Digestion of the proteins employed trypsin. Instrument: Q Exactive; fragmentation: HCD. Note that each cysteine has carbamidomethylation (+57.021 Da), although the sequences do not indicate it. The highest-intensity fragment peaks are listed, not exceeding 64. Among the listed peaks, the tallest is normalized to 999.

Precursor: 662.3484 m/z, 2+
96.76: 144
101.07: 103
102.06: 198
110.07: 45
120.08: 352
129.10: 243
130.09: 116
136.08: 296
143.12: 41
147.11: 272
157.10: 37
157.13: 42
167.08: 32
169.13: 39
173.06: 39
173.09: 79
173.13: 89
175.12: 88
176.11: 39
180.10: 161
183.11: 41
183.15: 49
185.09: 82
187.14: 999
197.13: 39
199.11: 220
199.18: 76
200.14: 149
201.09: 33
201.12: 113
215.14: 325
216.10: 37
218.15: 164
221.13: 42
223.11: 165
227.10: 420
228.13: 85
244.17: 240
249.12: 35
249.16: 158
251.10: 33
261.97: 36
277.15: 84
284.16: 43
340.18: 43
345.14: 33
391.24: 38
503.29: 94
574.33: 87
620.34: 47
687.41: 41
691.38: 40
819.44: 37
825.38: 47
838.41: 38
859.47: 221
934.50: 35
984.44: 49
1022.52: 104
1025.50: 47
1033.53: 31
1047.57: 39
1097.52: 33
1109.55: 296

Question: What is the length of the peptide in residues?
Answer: 13 amino acid residues.

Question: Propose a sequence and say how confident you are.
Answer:
- TISYGDLASLAGR [99%]

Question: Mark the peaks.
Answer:
187.14  a2+
215.14  b2+
1109.55  y11+
136.08  immonium Y
859.47  y9+
1022.52  y10+
503.29  y5+
175.12  y1+
574.33  y6+
284.16  b3-H2O+
687.41  y7+
197.13  b2-H2O+